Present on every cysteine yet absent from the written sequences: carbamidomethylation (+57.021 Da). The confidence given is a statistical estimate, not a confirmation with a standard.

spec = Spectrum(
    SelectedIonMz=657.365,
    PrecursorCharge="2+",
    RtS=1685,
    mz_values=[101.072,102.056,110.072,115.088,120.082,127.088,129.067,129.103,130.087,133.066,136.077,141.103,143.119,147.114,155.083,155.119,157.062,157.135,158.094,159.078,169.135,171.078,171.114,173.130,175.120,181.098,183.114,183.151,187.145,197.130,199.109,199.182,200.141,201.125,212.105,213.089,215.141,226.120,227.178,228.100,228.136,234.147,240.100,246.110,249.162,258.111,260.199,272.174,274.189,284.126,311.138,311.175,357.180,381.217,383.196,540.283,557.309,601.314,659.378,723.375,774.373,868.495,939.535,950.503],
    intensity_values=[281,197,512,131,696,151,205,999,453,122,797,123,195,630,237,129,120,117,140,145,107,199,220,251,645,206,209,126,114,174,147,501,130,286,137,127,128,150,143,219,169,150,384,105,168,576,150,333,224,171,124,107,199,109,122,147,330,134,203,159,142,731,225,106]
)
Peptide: SSTVAPTLPGEVR
Match probability: 90%
Other candidates: none found
Modified residues: none; Formula: C56H96N16O20; Intensity explained: 24%; Measured neutral mass: 1312.715 Da
Assigned peaks:
102.06 → immonium E
157.06 → b2-18
158.09 → y1-17
175.12 → y1
258.11 → b3-18
274.19 → y2
284.13 → internal PGE
357.18 → b4-18
383.20 → internal PGEV
540.28 → y5-17
557.31 → y5
868.50 → y8
939.54 → y9

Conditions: Organisms in this study: Rattus norvegicus and Cavia porcellus. The sample: run type: fraction series; material: cochlea (whole tissue); health: healthy; extract: SDS-PAGE in-gel trypsin digest; fraction: gel slice 2. The enzyme used for digestion was trypsin. Spectra were acquired by HCD fragmentation; the instrument was Q Exactive.